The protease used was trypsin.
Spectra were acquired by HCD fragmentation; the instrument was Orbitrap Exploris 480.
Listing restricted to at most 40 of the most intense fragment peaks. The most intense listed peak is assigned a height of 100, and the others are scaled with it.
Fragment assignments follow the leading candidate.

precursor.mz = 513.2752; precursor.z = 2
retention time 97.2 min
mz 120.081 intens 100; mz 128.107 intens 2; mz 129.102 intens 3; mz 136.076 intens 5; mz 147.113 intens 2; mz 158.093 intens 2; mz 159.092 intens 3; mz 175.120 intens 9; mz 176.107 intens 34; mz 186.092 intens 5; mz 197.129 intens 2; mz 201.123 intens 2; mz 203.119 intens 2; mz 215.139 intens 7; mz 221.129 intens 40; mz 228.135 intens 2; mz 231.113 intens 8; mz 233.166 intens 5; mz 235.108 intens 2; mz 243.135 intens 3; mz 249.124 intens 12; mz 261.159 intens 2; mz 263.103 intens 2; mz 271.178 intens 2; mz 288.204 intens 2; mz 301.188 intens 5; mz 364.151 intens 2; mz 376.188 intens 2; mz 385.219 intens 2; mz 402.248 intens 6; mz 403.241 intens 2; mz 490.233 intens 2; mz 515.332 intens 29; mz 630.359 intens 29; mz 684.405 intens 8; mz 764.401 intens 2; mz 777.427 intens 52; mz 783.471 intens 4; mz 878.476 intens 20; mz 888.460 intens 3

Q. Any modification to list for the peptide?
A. No, none.

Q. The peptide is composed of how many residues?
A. It has 8 residues.

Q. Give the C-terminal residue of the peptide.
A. R = arginine.

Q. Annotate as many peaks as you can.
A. 120.08 imm. F; 158.09 y1-NH3; 175.12 y1; 221.13 a2; 228.14 internal LN; 231.11 b2-H2O; 235.11 internal FD-CO; 249.12 b2; 263.10 internal FD; 271.18 y2-NH3; 288.20 y2; 364.15 internal TFD; 376.19 internal FDL; 385.22 y3-NH3; 402.25 y3; 490.23 internal FDLN; 515.33 y4; 630.36 y5; 777.43 y6; 878.48 y7

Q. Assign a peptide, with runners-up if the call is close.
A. FTFDLNIR [very high, 99%]

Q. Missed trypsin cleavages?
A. No site was missed.